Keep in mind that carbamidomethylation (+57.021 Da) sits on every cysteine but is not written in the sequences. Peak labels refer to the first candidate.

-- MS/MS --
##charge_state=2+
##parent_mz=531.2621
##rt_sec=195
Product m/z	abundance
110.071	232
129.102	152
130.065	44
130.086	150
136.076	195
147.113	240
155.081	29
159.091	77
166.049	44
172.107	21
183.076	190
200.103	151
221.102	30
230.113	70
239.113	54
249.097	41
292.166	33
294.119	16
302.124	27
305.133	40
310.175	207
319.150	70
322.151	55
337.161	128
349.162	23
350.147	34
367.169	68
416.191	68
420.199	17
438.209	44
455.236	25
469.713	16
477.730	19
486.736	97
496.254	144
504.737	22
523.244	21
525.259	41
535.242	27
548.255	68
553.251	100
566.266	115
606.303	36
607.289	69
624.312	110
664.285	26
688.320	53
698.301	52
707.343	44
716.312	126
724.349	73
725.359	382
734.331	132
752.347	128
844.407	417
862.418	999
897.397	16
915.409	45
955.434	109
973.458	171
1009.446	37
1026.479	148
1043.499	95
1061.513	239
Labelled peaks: imm H at 110.071; y1-H2O at 129.102; y1-NH3 at 130.086; imm Y at 136.076; y1 at 147.113; imm W at 159.091; a2 at 172.107; b2-NH3 at 183.076; b2 at 200.103; internal HT-H2O at 221.102; internal TQ at 230.113; internal HT at 239.113; y2-H2O at 292.166; y2 at 310.175; b3-H2O at 319.150; b3 at 337.161; internal QHT-H2O at 349.162; internal WY at 350.147; internal QHT at 367.169; internal TQW at 416.191; b4-H2O at 420.199; b4 at 438.209; y7-H2O++ at 486.736; y3 at 496.254; b5-H2O at 548.255; internal HTQW at 553.251; b5 at 566.266; y4-H2O at 606.303; y4-NH3 at 607.289; y4 at 624.312; y5-H2O at 707.343; a6 at 724.349; y5 at 725.359; b6-H2O at 734.331; b6 at 752.347; y6-H2O at 844.407; y6 at 862.418; b7-H2O at 897.397; b7 at 915.409; y7-NH3 at 973.458; p at 1061.513
Candidate sequences:
  AQHTQWYK - firm
PTMs: none
Chemical formula: C49H68N14O13
Matched intensity: 84%
Bonds covered: 6 of 7
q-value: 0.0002
Precursor neutral mass: 1060.510 Da

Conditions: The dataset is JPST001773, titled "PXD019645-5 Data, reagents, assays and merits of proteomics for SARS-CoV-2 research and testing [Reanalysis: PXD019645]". Protease used: trypsin. Spectra from Orbitrap Fusion Lumos.